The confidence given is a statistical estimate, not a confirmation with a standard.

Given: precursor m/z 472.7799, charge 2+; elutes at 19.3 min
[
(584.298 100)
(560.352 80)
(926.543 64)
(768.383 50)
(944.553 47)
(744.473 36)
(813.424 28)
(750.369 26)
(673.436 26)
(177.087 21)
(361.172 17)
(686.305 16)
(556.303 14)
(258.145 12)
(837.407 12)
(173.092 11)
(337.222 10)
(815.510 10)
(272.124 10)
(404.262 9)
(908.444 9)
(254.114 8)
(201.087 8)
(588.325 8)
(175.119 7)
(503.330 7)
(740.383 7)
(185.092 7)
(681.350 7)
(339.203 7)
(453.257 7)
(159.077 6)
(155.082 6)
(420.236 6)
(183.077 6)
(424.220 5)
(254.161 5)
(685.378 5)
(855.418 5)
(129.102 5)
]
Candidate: EAAIGVTKR
Probability correct: 0.99
Molecular formula: C40H73N13O13; Monoisotopic mass: 943.5451 Da; Mass error: +0.2 ppm; Share of listed intensity explained: 40%; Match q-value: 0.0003; Protein: Syntaxin-16 (STX16, O14662); Observed mass: 943.545 Da
Annotated peaks: 175.119 y1 | 404.262 y3 | 503.330 y4 | 560.352 y5 | 673.436 y6 | 337.222 y6^2 | 744.473 y7 | 815.510 y8 | 201.087 b2 | 272.124 b3 | 183.077 b2-H2O | 254.114 b3-H2O | 424.220 b5-H2O | 173.092 a2 | 944.553 precursor | 258.145 internal GVT

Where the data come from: Taxon: Homo sapiens. Recorded for this sample: material: primary tumor tissue (colon); clinical group: colorectal adenocarcinoma; extract: HLA class I peptides (W6/32 immunoprecipitation). These are peptides measured without any protease digest. Spectra from Orbitrap Ascend.